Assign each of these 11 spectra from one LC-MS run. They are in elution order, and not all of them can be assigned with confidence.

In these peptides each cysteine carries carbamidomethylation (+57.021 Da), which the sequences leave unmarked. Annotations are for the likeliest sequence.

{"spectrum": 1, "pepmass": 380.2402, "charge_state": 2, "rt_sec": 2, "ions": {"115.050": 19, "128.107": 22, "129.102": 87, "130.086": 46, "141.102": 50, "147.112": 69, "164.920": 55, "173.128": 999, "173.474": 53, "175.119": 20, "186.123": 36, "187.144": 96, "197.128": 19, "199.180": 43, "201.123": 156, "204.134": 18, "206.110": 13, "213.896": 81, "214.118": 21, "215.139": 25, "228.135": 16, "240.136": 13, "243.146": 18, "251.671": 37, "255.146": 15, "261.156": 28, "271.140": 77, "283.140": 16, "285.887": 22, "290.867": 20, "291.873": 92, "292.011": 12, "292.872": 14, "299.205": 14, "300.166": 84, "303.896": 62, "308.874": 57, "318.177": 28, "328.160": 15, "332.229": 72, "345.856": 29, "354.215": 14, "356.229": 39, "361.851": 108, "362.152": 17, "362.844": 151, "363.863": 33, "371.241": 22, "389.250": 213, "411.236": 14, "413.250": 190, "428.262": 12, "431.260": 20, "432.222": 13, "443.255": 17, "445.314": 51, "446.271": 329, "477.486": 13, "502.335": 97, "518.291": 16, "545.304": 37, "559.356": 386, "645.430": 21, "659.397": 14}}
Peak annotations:
a2	173.128
y1	175.119
int. TL-CO	187.144
int. TL-H2O	197.128
b2	201.123
int. TL	215.139
y3-H2O	371.241
y3	389.250
y4-H2O	428.262
y4	446.271
y5	559.356
Top candidate: SLLGTLR
Estimated confidence: very weak, 35%
Could also be: TVLGLTR (very weak, 20%); another sequence or form (weak, 45%)
Different peptides fit this precursor.

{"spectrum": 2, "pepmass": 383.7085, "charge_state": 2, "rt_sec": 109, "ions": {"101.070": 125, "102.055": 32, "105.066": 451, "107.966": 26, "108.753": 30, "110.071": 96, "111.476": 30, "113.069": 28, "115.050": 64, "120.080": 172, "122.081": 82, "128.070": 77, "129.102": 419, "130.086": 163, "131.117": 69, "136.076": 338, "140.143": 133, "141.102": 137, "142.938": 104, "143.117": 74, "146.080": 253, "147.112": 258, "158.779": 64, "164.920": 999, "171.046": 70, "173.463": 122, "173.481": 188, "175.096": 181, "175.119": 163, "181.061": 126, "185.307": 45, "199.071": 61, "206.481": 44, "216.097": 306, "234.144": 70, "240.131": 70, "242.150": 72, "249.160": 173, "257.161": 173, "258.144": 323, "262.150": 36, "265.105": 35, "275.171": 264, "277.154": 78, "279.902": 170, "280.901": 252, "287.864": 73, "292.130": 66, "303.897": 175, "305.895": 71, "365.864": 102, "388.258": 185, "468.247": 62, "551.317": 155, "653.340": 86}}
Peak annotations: no ion series assigned
Top candidate: none found

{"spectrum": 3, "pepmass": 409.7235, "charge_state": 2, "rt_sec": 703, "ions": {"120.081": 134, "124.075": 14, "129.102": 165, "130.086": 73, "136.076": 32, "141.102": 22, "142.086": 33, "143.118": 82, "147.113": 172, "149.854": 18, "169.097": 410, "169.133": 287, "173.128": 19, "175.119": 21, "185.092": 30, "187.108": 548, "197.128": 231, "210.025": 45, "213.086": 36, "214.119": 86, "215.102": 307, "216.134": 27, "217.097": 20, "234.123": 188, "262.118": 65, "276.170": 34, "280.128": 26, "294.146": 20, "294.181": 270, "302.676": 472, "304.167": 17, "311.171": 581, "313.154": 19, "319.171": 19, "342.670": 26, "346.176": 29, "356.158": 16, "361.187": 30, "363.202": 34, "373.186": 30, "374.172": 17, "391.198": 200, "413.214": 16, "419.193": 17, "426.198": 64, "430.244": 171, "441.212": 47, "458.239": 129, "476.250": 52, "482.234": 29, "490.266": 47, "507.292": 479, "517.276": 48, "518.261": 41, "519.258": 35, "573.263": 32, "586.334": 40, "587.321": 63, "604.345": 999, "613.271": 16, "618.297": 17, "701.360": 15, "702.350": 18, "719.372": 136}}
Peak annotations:
imm(F)	120.081
y1-H2O	129.102
y1-NH3	130.086
y1	147.113
int. PV-CO	169.133
int. DP-CO	185.092
a2	187.108
int. PV	197.128
int. DP	213.086
int. VN	214.119
b2	215.102
int. NF-CO	234.123
int. NF	262.118
y2-H2O	276.170
b3-H2O	294.146
y2	294.181
y5^2	302.676
int. PVN	311.171
int. VNF	361.187
y3-NH3	391.198
int. DPVN	426.198
int. PVNF	458.239
y4-NH3	490.266
y4	507.292
y5-NH3	587.321
y5	604.345
y6-H2O	701.360
y6-NH3	702.350
y6	719.372
Top candidate: VDPVNFK
Estimated confidence: strong, 85%
Could also be: another sequence or form (very weak, 15%)

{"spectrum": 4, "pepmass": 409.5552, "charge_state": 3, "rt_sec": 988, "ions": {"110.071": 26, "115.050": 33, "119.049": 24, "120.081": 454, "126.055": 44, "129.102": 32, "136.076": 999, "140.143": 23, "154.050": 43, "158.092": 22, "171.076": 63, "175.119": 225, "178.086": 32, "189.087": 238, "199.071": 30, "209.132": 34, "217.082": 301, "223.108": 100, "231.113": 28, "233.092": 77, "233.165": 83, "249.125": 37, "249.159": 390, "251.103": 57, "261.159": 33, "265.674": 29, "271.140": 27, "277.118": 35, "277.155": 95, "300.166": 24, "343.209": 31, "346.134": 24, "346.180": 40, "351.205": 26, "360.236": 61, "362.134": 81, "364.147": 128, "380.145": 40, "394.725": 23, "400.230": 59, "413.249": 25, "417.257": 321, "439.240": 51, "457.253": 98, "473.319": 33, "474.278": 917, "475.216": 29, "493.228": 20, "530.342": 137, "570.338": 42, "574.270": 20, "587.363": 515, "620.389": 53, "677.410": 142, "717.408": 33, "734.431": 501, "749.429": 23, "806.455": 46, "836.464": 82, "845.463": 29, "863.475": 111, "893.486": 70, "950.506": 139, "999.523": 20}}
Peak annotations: no ion series assigned
Top candidate: unassigned

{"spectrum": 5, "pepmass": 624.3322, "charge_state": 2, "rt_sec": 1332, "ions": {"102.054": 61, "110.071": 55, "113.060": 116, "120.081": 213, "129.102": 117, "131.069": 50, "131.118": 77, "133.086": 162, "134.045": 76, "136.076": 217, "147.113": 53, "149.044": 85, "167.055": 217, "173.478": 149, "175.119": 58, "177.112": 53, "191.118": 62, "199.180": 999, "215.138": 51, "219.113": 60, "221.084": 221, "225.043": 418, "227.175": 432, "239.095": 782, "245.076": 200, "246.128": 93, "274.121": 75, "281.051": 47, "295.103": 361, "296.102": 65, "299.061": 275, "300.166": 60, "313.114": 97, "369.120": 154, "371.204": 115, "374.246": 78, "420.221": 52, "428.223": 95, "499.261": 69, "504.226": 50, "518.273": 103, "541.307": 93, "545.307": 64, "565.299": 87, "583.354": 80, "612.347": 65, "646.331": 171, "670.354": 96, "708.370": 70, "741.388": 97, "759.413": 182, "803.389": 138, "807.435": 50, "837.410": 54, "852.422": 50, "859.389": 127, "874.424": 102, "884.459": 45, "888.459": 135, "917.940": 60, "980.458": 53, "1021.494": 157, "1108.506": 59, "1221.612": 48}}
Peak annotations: no ion series assigned
Top candidate: no peptide assigned

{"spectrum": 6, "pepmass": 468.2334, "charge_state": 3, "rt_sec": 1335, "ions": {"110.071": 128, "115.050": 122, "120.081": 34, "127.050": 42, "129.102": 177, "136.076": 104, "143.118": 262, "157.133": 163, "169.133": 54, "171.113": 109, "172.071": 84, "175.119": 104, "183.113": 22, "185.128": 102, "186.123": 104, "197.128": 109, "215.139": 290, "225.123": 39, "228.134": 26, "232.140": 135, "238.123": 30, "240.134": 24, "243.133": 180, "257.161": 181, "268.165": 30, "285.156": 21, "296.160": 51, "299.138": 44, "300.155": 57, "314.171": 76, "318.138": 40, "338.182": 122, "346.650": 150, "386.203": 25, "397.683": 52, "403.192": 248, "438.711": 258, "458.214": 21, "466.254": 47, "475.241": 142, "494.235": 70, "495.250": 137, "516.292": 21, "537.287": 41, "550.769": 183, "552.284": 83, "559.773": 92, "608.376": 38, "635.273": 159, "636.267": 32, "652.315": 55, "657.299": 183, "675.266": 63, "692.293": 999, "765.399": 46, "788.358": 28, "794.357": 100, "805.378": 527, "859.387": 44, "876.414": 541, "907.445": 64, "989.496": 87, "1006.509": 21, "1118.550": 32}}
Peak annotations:
imm(H)	110.071
imm(F)	120.081
imm(Y)	136.076
y1	175.119
y2	232.140
y6^2	397.683
y4	494.235
y8-NH3^2	495.250
y9^2	552.284
y5	657.299
y6	794.357
y7	907.445
y8	1006.509
Top candidate: [Acetyl]-AGEPVLHYFDGR
Estimated confidence: strong, 90%
Could also be: none in contention
Probably mixed in: YYVTIIDAPGHR, 3+, precursor 468.91. Ions: y4 466.254, y5 537.287, y6 652.315, y7 765.399

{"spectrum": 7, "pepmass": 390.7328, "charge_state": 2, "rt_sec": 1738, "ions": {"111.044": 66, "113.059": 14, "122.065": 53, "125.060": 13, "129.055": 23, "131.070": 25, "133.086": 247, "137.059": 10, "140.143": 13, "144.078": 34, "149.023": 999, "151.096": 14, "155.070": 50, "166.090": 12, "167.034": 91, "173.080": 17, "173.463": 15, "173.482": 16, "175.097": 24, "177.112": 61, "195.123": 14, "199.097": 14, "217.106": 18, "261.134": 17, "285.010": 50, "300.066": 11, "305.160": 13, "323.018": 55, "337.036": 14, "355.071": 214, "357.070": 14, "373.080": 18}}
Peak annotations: no ion series assigned
Top candidate: unknown

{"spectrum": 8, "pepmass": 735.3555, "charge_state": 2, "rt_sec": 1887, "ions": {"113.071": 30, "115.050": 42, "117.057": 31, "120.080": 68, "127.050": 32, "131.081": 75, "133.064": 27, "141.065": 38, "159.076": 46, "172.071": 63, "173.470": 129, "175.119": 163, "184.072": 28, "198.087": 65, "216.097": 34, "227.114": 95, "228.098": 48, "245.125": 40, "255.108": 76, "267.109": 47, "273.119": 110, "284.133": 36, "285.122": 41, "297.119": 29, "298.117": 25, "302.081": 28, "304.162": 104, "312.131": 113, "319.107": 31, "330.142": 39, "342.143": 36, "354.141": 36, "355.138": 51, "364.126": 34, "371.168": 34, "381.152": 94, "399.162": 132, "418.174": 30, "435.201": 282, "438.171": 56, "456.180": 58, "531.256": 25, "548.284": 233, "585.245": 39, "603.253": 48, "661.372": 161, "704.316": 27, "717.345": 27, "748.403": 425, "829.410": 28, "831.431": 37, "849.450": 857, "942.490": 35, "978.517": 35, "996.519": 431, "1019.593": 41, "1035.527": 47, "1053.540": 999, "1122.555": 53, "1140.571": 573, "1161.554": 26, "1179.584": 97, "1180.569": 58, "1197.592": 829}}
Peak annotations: no ion series assigned
Top candidate: no reliable match

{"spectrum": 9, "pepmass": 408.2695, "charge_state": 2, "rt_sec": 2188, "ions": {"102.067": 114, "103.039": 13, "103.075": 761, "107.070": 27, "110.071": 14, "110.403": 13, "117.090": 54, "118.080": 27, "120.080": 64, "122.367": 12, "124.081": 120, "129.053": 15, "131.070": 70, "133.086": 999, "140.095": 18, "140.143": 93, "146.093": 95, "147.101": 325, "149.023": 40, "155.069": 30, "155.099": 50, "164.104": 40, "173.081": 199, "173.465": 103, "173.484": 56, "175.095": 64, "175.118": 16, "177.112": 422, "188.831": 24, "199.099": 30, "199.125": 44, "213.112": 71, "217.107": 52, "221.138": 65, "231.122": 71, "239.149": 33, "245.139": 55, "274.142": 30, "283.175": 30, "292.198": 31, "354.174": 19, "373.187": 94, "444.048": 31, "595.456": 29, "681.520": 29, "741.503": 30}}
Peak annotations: no ion series assigned
Top candidate: no confident match

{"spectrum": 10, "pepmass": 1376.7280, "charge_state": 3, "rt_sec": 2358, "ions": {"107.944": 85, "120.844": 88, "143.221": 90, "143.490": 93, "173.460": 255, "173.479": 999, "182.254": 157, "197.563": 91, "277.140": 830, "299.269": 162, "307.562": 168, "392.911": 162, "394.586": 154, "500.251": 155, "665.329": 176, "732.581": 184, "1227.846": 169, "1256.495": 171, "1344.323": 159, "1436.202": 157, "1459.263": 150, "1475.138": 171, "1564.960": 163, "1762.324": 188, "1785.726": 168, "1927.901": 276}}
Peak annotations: no ion series assigned
Top candidate: unknown

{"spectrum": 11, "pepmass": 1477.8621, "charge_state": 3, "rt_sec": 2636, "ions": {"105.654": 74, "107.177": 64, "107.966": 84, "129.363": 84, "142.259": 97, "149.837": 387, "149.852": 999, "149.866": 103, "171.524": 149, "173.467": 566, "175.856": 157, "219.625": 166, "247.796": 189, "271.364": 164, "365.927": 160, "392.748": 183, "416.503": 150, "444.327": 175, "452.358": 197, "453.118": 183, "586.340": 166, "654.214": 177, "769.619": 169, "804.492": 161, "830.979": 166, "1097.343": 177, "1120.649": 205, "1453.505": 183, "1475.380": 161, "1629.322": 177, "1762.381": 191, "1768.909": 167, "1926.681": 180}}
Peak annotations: no ion series assigned
Top candidate: none found

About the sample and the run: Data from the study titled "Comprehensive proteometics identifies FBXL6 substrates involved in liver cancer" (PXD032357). Material from Mus musculus was analysed. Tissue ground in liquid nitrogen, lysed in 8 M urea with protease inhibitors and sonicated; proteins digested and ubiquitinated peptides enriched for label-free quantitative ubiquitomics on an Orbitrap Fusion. Experimental condition: material: liver tissue; health: hepatocellular carcinoma. Protease for the digest: trypsin. Fragmentation by HCD; spectra measured on Orbitrap Fusion.